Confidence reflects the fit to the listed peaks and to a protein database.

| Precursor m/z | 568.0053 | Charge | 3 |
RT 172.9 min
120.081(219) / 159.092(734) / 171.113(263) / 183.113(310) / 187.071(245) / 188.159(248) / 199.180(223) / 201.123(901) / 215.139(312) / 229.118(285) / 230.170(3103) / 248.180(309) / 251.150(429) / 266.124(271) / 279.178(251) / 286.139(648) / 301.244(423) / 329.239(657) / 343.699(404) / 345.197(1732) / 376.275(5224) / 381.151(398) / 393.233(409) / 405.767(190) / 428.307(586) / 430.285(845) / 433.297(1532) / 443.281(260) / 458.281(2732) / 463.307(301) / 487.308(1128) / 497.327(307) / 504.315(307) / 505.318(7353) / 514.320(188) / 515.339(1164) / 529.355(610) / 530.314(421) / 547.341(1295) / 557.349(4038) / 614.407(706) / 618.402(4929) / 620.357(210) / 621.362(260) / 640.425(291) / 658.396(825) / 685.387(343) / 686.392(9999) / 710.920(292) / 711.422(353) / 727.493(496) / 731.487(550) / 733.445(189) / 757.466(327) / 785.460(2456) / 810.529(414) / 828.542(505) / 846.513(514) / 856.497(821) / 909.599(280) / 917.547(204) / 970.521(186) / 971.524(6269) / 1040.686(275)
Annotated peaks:
* 171.113 = int. VA
* 187.071 = int. AD
* 201.123 = int. VE-CO
* 229.118 = int. VE
* 230.170 = tag ion
* 286.139 = int. VAD
* 345.197 = b1
* 376.275 = y1
* 430.285 = a2
* 458.281 = b2
* 487.308 = y2-H2O
* 505.318 = y2
* 529.355 = a3
* 557.349 = b3
* 618.402 = y3
* 658.396 = a4
* 686.392 = b4
* 731.487 = y4
* 757.466 = a5
* 785.460 = b5
* 846.513 = y5
* 856.497 = b6
* 917.547 = y6
* 971.524 = b7
Likeliest peptide: [+229.1629]-DLVEVADILEK[+229.1629] [high]
Cleavages seen: 10 of 10 | Source protein: GrpE protein homolog 2, mitochondrial (GRPEL2, Q8TAA5) | Residues the ladder does not order: none

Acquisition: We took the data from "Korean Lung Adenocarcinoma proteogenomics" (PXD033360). Taxon: Homo sapiens. Experimental condition: material: lung tissue; clinical group: never-smoker lung adenocarcinoma without EGFR or ALK alteration; extract: tryptic peptides, high-pH reversed-phase fraction, global proteome; fraction: 11. Enzymatic digestion was performed using trypsin. Which instrument and fragmentation? Q Exactive and HCD.